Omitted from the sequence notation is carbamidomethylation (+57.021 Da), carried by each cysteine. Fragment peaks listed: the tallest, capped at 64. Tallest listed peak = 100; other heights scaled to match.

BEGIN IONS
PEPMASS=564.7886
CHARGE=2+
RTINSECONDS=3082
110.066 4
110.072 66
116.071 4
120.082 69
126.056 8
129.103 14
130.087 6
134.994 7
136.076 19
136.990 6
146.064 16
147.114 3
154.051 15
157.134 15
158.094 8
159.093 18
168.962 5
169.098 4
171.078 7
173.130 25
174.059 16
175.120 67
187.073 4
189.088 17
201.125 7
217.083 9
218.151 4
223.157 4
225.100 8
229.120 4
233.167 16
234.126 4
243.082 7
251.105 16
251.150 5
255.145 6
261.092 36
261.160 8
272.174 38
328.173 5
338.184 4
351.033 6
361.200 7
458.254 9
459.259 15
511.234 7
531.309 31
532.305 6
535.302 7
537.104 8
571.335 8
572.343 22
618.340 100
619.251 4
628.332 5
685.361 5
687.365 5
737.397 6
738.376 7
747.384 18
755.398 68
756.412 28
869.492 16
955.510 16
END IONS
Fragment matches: y1 +R 175.120, y2 +W 361.200, y4 +GL 531.309, y5 +S 618.340, y6 +H 755.398, y8 +SL 955.510, b1 +[+42.0106]-M 174.059, b2 +S 261.092, b4 +LH 511.234, y1-NH3 158.094, y6-H2O 737.397, y6-NH3 738.376, b2-H2O 243.082, a1 146.064, int SL-CO 173.130, int SL 201.125, int LH-CO 223.157, int HS 225.100, int LH 251.150, int SLH 338.184, Imm-H 110.072, Imm-W 159.093
Likeliest peptide: [+42.0106]-MSLHSGLWR
Estimated probability: 99%
Also possible: nothing close
Modified residues: acetylation on the N-terminus
Calculated monoisotopic mass: 1127.5546 Da
Precursor mass error: +7.1 ppm
Share of listed intensity explained: 52%
Bond coverage: 7 of 8

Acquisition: The sample was taken from Homo sapiens. Digestion enzyme: trypsin. These are HCD spectra.